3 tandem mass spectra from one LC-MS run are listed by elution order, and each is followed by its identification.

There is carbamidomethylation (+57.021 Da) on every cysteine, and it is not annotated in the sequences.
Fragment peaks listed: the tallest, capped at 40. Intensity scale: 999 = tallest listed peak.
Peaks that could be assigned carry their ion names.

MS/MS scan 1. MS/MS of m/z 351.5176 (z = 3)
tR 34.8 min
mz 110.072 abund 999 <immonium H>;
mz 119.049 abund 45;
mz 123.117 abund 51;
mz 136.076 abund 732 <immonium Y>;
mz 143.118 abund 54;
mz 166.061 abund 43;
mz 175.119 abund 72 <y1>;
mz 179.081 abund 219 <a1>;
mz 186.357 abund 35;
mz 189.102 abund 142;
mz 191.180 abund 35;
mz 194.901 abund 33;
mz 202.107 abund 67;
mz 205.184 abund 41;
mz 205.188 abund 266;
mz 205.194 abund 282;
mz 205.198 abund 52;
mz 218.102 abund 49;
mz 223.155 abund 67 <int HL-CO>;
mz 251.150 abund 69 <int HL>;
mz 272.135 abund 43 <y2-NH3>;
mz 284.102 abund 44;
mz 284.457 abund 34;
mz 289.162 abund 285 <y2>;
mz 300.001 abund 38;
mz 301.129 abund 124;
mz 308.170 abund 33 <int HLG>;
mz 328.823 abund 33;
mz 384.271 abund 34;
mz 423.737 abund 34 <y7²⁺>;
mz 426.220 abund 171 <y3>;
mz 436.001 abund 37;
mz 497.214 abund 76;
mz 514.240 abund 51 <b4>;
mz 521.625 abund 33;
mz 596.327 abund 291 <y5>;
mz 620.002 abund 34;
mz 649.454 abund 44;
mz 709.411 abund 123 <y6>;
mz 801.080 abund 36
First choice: (carb)-YHLGLHNR (very strong)
Calculated monoisotopic mass: 1051.5312 Da | Intensity explained: 64% | Neutral mass: 1051.531 Da | Order not fixed by the main ion series: none

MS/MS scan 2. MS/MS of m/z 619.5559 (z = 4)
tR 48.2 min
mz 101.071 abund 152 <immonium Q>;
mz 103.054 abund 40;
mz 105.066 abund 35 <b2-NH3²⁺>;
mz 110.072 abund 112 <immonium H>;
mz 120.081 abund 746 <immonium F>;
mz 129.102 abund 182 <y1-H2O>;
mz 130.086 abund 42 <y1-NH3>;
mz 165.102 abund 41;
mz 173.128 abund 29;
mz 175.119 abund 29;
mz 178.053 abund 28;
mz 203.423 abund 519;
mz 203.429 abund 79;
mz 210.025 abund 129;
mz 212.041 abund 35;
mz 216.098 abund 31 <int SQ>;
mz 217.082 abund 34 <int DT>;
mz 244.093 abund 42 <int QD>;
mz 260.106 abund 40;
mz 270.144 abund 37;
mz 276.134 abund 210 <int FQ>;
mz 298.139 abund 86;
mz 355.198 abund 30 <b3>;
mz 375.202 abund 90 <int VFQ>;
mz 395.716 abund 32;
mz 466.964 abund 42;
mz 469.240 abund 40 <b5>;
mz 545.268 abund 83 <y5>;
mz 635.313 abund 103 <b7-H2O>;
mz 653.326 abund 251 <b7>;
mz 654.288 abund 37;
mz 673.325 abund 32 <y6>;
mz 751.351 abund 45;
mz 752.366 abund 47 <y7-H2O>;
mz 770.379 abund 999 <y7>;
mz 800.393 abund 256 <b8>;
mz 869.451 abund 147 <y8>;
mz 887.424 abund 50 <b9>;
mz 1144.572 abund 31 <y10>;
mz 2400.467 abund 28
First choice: KPEGGPSFSQDTVFQVPQSSHSK picked at isotope +1 (strong)
Calculated monoisotopic mass: 2473.1874 Da | Intensity explained: 75% | Neutral mass: 2474.194 Da (M+1 peak) | Order not fixed by the main ion series: K1-E3, P6-S7, Q10-V13, F14-Q15, S19-K23

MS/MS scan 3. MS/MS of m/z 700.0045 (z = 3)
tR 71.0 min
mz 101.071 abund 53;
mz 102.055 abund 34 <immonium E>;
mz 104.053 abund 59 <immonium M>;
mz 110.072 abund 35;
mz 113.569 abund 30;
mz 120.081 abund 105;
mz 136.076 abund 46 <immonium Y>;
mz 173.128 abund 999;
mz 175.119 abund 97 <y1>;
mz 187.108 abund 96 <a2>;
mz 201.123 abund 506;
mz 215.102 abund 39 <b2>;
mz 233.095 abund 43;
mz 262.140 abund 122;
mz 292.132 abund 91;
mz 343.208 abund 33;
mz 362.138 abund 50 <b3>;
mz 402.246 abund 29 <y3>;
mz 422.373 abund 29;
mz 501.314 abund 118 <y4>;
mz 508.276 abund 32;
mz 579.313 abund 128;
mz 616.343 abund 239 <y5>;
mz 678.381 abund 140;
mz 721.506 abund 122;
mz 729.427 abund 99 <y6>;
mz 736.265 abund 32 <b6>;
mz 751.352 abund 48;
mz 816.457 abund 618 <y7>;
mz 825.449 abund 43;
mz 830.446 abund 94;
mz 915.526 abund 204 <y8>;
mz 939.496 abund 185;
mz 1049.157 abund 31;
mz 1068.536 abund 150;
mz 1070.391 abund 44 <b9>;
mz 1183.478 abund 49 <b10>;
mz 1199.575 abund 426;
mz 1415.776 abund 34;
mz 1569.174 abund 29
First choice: DVM(ox)MENYGNLVSLDVLNR (strong)
Calculated monoisotopic mass: 2096.9871 Da | Intensity explained: 35% | Neutral mass: 2096.992 Da | Order not fixed by the main ion series: D1-V2, M4-N6, Y7-N9, L16-N17

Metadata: Source species: Homo sapiens. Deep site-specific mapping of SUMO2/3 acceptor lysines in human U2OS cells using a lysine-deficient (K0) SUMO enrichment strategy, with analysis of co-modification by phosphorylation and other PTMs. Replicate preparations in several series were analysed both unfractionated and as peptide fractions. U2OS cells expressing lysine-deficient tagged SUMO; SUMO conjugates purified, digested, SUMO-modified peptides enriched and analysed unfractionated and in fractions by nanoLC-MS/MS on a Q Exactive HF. Cleaved with trypsin. Fragmentation mode: HCD.